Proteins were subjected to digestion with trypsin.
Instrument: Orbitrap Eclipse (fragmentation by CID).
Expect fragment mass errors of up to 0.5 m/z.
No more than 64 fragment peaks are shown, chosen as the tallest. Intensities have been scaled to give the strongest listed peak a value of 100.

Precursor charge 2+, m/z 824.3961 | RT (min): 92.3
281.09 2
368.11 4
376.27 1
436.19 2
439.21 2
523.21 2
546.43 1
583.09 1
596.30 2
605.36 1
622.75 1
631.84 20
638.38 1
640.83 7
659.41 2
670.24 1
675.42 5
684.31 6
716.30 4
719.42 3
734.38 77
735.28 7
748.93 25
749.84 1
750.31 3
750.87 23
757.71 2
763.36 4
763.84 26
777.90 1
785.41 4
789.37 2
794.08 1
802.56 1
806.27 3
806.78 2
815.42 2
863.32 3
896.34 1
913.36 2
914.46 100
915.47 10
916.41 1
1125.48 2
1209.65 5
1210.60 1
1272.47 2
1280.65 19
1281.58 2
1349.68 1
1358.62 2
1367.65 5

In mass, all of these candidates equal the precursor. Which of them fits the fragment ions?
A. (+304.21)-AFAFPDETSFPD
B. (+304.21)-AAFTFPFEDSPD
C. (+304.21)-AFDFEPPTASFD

Option C: (+304.21)-AFDFEPPTASFD. Matched b and y fragment ions: 4 for A, 3 for B and 15 for C.

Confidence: 99%
Annotated peaks:
- 281.09: y2
- 368.11: y3
- 439.21: y4
- 734.38: y7
- 863.32: y8
- 1125.48: y10
- 1272.47: y11
- 785.41: b4
- 914.46: b5
- 1209.65: b8
- 1280.65: b9
- 1367.65: b10
- 716.30: y7-H2O
- 1349.68: b10-H2O
- 815.42: precursor-H2O++
- 735.28: y7 isotope
- 915.47: b5 isotope
- 1210.60: b8 isotope
- 1281.58: b9 isotope